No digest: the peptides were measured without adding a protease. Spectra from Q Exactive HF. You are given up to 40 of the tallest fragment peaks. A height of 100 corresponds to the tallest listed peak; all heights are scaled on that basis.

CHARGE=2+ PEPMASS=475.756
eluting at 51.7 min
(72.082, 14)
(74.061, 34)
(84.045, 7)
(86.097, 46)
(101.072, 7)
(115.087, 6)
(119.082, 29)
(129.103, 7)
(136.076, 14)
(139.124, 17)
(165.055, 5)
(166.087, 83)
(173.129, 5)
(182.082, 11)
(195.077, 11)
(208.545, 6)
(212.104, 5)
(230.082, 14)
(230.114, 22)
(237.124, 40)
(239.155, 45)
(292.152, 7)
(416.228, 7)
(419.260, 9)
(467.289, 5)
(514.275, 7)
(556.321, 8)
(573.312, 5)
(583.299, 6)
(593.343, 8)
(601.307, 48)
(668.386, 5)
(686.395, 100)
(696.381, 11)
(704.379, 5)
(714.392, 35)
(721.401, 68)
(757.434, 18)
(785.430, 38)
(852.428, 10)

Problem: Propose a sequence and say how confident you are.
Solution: TQQRSIAF - confident

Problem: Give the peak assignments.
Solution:
74.061  a1
84.045  immonium Q-NH3
86.097  immonium L/I
101.072  immonium Q
166.087  y1
212.104  b2-H2O
230.114  b2
237.124  y2
292.152  b5-H2O(2+)
416.228  y7-H2O(2+)
514.275  b4
573.312  a5
583.299  b5-H2O
593.343  y5
601.307  b5
686.395  a6
696.381  b6-H2O
704.379  y6-NH3
714.392  b6
721.401  y6
757.434  a7
785.430  b7

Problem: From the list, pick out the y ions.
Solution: y1, y2, y5 and y6.

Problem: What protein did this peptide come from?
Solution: Arginine/serine-rich protein 1 (RSRP1, Q9BUV0), residues 242 to 249.

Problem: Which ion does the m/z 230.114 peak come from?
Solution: The peak at m/z 230.114 belongs to b2, i.e. the first 2 residues (TQ), charge 1+.

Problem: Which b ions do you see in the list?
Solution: b2, b4, b5, b6 and b7.